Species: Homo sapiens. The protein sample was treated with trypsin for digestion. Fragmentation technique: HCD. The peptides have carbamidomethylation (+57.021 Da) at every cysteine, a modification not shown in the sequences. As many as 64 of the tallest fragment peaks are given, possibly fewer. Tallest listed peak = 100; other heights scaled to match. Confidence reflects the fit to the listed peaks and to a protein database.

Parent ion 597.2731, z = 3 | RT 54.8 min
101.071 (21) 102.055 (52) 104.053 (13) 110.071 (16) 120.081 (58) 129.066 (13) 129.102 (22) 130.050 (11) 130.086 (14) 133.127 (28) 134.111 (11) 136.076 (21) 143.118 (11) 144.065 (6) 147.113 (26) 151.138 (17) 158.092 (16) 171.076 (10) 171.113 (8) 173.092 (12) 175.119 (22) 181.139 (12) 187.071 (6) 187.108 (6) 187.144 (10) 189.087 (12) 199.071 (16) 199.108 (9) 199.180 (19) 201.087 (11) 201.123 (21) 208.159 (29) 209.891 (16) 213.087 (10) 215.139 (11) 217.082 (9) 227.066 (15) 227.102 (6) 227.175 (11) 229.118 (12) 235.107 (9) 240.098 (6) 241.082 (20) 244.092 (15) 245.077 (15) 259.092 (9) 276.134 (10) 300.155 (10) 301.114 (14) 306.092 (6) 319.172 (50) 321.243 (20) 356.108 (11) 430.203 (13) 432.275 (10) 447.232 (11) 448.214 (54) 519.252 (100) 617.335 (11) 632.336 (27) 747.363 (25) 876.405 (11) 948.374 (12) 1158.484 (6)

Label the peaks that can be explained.
175.119 y1; 319.172 y3; 448.214 y4; 519.252 y5; 632.336 y6; 747.363 y7; 876.405 y8; 227.175 b2; 1158.484 b10; 158.092 y1-NH3; 430.203 y4-H2O; 199.180 a2; 300.155 int. LGE; 301.114 int. GEN; 102.055 immonium E

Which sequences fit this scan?
1. ILGENEEEEDLAESGR	99%

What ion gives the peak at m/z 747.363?
The ion y7 accounts for m/z 747.363: the last 7 residues (DLAESGR), charge 1+.

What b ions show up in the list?
b2 and b10.

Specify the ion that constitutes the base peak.
The ion y5 gives the peak at m/z 519.252; it corresponds to the last 5 residues (AESGR), charge 1+.

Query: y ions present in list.
y1, y3, y4, y5, y6, y7 and y8.